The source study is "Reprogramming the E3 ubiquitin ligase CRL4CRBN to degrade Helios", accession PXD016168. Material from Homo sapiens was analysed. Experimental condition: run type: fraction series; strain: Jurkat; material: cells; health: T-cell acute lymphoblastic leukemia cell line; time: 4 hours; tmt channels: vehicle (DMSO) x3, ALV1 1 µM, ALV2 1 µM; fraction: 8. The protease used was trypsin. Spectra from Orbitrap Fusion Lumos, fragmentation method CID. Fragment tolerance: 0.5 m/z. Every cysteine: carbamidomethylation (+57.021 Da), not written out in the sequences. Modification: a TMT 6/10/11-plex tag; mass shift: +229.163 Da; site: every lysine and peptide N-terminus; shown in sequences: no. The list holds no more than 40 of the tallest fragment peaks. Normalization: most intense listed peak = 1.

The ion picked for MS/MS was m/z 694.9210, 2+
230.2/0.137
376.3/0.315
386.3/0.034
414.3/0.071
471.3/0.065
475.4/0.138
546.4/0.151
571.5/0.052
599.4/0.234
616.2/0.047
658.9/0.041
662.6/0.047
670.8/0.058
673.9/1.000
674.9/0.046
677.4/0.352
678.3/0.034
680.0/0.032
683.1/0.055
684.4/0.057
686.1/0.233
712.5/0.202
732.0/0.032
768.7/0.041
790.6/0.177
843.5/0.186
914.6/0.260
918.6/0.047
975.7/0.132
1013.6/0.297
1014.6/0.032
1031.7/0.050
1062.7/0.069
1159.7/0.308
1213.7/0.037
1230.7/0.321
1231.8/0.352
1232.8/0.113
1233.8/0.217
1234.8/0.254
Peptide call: PSGQIMAVK, very strong
Molecular formula: C56[13C]8H111N13[15N]2O16S | Precursor mass error: +0.8 ppm | Share of listed intensity explained: 50% | Cleavages seen: 8 of 8 | Observed mass: 1387.827 Da | Specificity: one end was not made by the enzyme | Order not fixed by the main ion series: none
Ions assigned:
ion	m/z
y1+	376.3
a2+	386.3
b2+	414.3
b3+	471.3
y2+	475.4
y3+	546.4
a4+	571.5
b4+	599.4
y4+	677.4
y4+ iso1	678.3
a5+	684.4
precursor-H2O++	686.1
b5+	712.5
y5+	790.6
b6+	843.5
b7+	914.6
y6+	918.6
y7+	975.7
b8+	1013.6
b8+ iso1	1014.6
y8+	1062.7